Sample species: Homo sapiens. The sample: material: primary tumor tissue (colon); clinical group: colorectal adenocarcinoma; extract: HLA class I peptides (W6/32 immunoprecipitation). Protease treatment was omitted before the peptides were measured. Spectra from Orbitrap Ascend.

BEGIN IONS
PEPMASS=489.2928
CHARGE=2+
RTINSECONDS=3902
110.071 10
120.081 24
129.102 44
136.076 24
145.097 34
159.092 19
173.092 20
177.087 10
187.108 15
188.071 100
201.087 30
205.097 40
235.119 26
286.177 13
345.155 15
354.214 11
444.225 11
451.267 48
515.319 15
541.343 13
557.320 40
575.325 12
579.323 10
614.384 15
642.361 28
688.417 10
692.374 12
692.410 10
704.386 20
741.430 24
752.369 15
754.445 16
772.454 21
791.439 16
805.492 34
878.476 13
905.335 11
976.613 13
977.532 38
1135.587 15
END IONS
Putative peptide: TALLQPHVV (prob. 99%)
Chemical formula: C45H76N12O12 | Theoretical neutral mass: 976.5706 Da | Precursor error: +0.5 ppm | Share of listed intensity explained: 21% | Bonds covered: 5 of 8 | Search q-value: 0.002 | Protein: Ubiquitin-like modifier-activating enzyme 7 (UBA7, P41226) | Protein positions: 269-277 | Observed mass: 976.571 Da | Residues whose order the peaks leave open: T1-A2, H7-V9
Ion assignments: {"451.267": "y4", "145.097": "a2", "805.492": "y7", "173.092": "b2", "286.177": "b3", "354.214": "y3", "110.071": "imm. H", "579.323": "y5", "692.410": "y6"}